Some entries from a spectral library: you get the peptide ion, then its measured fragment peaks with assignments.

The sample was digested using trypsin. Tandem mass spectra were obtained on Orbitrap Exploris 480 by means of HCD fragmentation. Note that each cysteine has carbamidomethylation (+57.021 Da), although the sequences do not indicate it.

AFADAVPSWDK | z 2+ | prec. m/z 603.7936
110.07 [74]
120.08 [719] (Imm-F)
129.10 [93] (y1-H2O)
136.08 [134]
143.12 [94] (internal AV-CO)
147.11 [120] (y1)
159.09 [85] (Imm-W)
171.11 [66] (internal AV)
171.15 [60]
173.13 [209]
175.12 [114]
177.10 [44]
187.07 [45] (internal AD)
191.12 [836] (a2)
201.12 [72]
219.11 [389] (b2)
228.13 [79]
258.11 [148] (internal ADA)
262.14 [49] (y2)
290.15 [64] (b3)
334.14 [60] (internal FAD)
353.16 [51]
357.18 [55] (internal ADAV)
361.20 [56]
405.18 [79] (b4)
448.22 [113] (y3)
486.20 [138] (internal PSWD)
535.25 [44] (y4)
564.29 [44]
585.35 [58]
614.29 [70] (y5-H2O)
632.30 [999] (y5)
663.36 [114]
731.37 [130] (y6)
762.43 [48]
802.41 [140] (y7)
917.43 [167] (y8)
980.53 [83]
988.47 [290] (y9)
1006.49 [155]
Probability correct: 0.99

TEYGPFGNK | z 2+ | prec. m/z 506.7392
110.07 [87]
129.10 [144] (y1-H2O)
136.08 [309] (Imm-Y)
140.07 [210]
147.11 [60] (y1)
155.08 [31] (internal GP)
158.08 [35]
159.08 [44]
168.06 [152]
170.04 [43]
185.09 [150]
187.07 [33]
203.10 [999] (a2)
215.14 [84]
217.13 [40] (internal PF-CO)
226.12 [37]
231.10 [551] (b2)
243.13 [53]
245.13 [31] (internal PF)
261.15 [68] (y2)
281.65 [84] (y5 2+)
283.14 [34]
302.15 [42] (internal GPF)
318.18 [173] (y3)
417.17 [48]
437.22 [39]
465.25 [65] (y4)
513.31 [85]
545.27 [41] (y5-NH3)
562.30 [265] (y5)
584.35 [92]
602.29 [43] (y6-NH3)
619.25 [49]
619.32 [465] (y6)
721.41 [70]
765.36 [56] (y7-NH3)
782.38 [737] (y7)
858.46 [36]
893.41 [31] (y8-H2O)
911.42 [65] (y8)
Probability correct: 0.99